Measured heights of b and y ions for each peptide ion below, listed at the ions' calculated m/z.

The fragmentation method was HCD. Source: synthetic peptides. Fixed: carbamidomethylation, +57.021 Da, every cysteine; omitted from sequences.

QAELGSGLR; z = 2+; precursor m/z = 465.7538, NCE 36
175.119 , 27 (y1)
200.103 , 7 (b2)
288.203 , 2 (y2)
329.146 , 6 (b3)
345.224 , 10 (y3)
432.257 , 17 (y4)
489.278 , 100 (y5)
602.362 , 43 (y6)
731.405 , 37 (y7)
802.442 , 12 (y8)

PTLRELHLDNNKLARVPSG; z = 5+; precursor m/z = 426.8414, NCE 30
163.071 , 5 (y2)
199.108 , 6 (b2)
260.124 , 19 (y3)
283.164 , 8 (b7³⁺)
299.171 , 6 (b5²⁺)
355.713 , 3 (b6²⁺)
359.201 , 11 (b9³⁺)
397.216 , 9 (b10³⁺)
424.243 , 40 (b7²⁺)
435.230 , 9 (b11³⁺)
480.785 , 7 (b8²⁺)
515.294 , 11 (y5)
538.298 , 26 (b9²⁺)
539.302 , 9 (b14³⁺)
585.815 , 11 (y11²⁺)
586.331 , 100 (y6)
591.336 , 17 (b15³⁺)
595.320 , 29 (b10²⁺)
597.336 , 12 (b5)
642.357 , 8 (y12²⁺)
652.341 , 15 (b11²⁺)
699.415 , 45 (y7)
710.420 , 21 (b6)
847.478 , 9 (b7)
960.562 , 3 (b8)

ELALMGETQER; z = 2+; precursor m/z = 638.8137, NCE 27
175.119 , 56 (y1)
243.134 , 20 (b2)
314.171 , 39 (b3)
425.690 , 5 (y7²⁺)
427.255 , 14 (b4)
533.268 , 11 (y4)
558.296 , 5 (b5)
662.310 , 11 (y5)
719.332 , 100 (y6)
744.360 , 9 (b7)
845.407 , 25 (b8)
850.372 , 74 (y7)
963.456 , 26 (y8)
1034.494 , 26 (y9)

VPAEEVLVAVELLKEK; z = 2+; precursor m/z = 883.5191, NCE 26
147.113 , 6 (y1)
197.128 , 11 (b2)
268.166 , 7 (b3)
276.155 , 10 (y2)
397.208 , 14 (b4)
404.250 , 20 (y3)
517.334 , 11 (y4)
526.251 , 42 (b5)
625.319 , 34 (b6)
630.419 , 8 (y5)
738.403 , 38 (b7)
749.940 , 7 (y13²⁺)
759.461 , 14 (y6)
785.459 , 12 (y14²⁺)
810.466 , 17 (b15²⁺)
833.985 , 100 (y15²⁺)
837.472 , 28 (b8)
858.529 , 21 (y7)
908.509 , 11 (b9)
929.567 , 57 (y8)
1007.577 , 8 (b10)
1028.635 , 45 (y9)
1136.620 , 8 (b11)
1141.719 , 43 (y10)
1240.787 , 22 (y11)
1249.704 , 3 (b12)
1369.830 , 11 (y12)
1498.873 , 4 (y13)
1569.910 , 9 (y14)

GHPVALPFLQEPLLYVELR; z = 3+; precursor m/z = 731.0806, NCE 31
175.119 , 4 (y1)
195.088 , 12 (b2)
288.203 , 8 (y2)
336.695 , 16 (b7²⁺)
391.209 , 4 (b4)
410.229 , 13 (b8²⁺)
417.246 , 8 (y3)
462.246 , 7 (b5)
466.771 , 15 (b9²⁺)
501.803 , 34 (y8²⁺)
516.314 , 12 (y4)
530.801 , 5 (b10²⁺)
566.324 , 3 (y9²⁺)
575.330 , 49 (b6)
595.322 , 8 (b11²⁺)
643.848 , 4 (b12²⁺)
679.377 , 36 (y5)
792.461 , 24 (y6)
808.956 , 5 (y13²⁺)
819.451 , 55 (b8)
905.545 , 10 (y7)
932.535 , 23 (b9)
1002.598 , 100 (y8)
1060.594 , 8 (b10)
1131.641 , 22 (y9)
1189.636 , 13 (b11)
1259.699 , 10 (y10)

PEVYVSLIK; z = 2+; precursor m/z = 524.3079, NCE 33
147.113 , 30 (y1)
227.103 , 100 (b2)
260.197 , 15 (y2)
326.171 , 31 (b3)
373.281 , 6 (y3)
460.313 , 22 (y4)
489.234 , 10 (b4)
559.381 , 15 (y5)
588.303 , 7 (b5)
675.335 , 8 (b6)
722.445 , 46 (y6)
788.419 , 6 (b7)
821.513 , 70 (y7)
950.556 , 45 (y8)

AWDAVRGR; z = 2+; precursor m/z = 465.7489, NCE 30
175.119 , 11 (y1)
232.140 , 7 (y2)
244.159 , 2 (y4²⁺)
258.124 , 23 (b2)
279.677 , 100 (y5²⁺)
337.191 , 13 (y6²⁺)
373.151 , 11 (b3)
388.242 , 2 (y3)
430.230 , 20 (y7²⁺)
444.188 , 4 (b4)
487.310 , 2 (y4)
558.347 , 6 (y5)
673.374 , 20 (y6)
756.379 , 3 (b7)